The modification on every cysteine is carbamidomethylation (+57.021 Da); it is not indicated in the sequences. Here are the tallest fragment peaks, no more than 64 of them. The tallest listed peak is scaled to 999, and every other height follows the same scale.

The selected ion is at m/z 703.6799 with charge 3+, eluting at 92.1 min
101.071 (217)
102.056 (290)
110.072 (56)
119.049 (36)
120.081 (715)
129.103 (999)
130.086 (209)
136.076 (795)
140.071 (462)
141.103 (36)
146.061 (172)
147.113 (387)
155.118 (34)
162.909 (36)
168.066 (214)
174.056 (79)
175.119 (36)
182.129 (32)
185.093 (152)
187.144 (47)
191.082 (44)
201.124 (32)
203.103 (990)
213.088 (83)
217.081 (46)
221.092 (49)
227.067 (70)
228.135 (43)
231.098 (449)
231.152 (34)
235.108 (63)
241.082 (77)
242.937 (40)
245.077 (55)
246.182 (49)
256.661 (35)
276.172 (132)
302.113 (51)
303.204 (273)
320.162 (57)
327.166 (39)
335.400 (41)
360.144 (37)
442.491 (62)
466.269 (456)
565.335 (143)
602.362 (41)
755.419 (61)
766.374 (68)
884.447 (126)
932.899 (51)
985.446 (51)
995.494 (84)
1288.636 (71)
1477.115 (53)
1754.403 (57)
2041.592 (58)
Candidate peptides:
1) TEEDFKAYLQEW(kyn)VYGVK (90%)
Modifications: oxidation to kynurenine on W12; Precursor error: +3.6 ppm; Share of listed intensity explained: 75%; Backbone bonds with an ion: 10 of 16; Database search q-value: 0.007; Source protein: Glutaconate CoA-transferase subunit A (HMPREF9195_01431, A0AA87NU66); Protein positions: 271-287
Ions assigned: y1-H2O (129.103), a2 (203.103), immonium Y (136.076), immonium F (120.081), y4 (466.269), b2 (231.098), y1 (147.113), immonium E (102.056), y3 (303.204), immonium Q (101.071), y1-NH3 (130.086), y5 (565.335), FK internal (276.172), y7 (884.447), y8-NH3 (995.494), b2-H2O (213.088), y10 (1288.636), ED-H2O internal (227.067), AY internal (235.108), y6 (755.419), VYG internal (320.162), ED internal (245.077), YG internal (221.092), y2 (246.182), ED-CO internal (217.081), b3 (360.144)

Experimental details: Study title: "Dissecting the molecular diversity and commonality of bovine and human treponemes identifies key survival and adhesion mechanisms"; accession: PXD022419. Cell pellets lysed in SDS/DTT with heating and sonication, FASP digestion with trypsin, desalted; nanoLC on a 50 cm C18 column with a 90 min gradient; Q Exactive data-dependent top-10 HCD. Recorded for this sample: organism: Treponema sp. T19; material: cell pellet. Protein cleavage by trypsin. Data acquired on Q Exactive.